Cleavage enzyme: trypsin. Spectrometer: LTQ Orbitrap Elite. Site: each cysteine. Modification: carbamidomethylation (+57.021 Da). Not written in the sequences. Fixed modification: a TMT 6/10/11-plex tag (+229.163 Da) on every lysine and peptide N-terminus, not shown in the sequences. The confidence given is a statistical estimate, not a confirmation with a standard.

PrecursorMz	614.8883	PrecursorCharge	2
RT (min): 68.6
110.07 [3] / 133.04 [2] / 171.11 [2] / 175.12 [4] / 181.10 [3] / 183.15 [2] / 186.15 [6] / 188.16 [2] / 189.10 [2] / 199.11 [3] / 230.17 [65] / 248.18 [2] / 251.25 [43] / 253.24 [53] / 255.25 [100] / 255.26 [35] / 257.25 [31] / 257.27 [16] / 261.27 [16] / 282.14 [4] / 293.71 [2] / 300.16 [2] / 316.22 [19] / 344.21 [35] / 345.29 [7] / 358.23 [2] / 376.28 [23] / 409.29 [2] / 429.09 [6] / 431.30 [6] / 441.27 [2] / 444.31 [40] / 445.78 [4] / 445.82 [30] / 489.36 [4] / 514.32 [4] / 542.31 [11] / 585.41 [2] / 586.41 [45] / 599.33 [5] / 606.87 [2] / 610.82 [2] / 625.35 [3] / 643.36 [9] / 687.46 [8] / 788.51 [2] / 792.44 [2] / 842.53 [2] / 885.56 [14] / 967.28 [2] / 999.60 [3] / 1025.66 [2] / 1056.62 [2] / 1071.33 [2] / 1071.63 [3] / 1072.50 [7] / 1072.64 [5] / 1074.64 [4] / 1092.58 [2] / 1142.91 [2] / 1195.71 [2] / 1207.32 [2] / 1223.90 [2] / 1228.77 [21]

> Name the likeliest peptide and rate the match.
* NPTTPIK 99%

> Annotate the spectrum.
230.17	cleaved tag
282.14	PTT-H2O internal
300.16	PTT internal
316.22	a1
344.21	b1
376.28	y1
441.27	b2
489.36	y2
514.32	a3
542.31	b3
586.41	y3
625.35	b4-H2O
643.36	b4
687.46	y4
788.51	y5
885.56	y6
1228.77	parent

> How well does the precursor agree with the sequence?
Against the calculated m/z of 614.8869, the error is +2.3 ppm.

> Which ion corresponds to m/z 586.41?
m/z: 586.41 | Ion: y3 | Description: the last 3 residues (PIK), charge 1+

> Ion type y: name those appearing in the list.
y1, y2, y3, y4, y5 and y6.